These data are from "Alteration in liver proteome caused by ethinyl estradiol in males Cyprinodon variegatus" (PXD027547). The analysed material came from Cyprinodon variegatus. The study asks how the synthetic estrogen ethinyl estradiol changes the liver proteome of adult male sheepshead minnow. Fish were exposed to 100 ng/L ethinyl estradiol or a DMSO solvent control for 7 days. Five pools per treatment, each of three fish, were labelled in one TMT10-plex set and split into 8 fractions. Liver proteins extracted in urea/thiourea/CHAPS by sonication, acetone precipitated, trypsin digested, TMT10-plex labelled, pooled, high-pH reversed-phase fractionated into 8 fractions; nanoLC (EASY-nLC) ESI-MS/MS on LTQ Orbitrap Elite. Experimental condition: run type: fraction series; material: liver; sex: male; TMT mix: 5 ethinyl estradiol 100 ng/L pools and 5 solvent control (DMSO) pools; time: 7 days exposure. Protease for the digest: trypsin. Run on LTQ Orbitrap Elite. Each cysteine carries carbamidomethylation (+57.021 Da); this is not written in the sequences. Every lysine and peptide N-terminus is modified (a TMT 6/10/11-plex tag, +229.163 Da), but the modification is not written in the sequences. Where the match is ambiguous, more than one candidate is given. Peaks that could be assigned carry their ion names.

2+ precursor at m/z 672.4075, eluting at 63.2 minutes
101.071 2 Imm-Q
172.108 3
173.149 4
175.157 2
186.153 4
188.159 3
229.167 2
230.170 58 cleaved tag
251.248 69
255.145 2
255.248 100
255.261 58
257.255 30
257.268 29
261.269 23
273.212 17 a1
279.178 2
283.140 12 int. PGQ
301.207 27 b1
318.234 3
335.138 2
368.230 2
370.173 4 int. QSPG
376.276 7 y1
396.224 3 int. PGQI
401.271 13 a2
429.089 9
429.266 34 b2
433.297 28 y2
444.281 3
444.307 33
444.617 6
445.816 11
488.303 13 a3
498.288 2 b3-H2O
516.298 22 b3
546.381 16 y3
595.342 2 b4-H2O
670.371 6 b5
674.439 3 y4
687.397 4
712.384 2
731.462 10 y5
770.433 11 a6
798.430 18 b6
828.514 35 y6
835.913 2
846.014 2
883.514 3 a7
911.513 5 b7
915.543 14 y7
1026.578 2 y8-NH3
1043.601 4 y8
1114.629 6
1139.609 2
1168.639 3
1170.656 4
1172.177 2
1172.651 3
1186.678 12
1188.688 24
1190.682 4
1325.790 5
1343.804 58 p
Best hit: AQSPGQIGK, 99%
Mods: only the fixed ones | Error: +2.2 ppm | Organism: Cyprinodon variegatus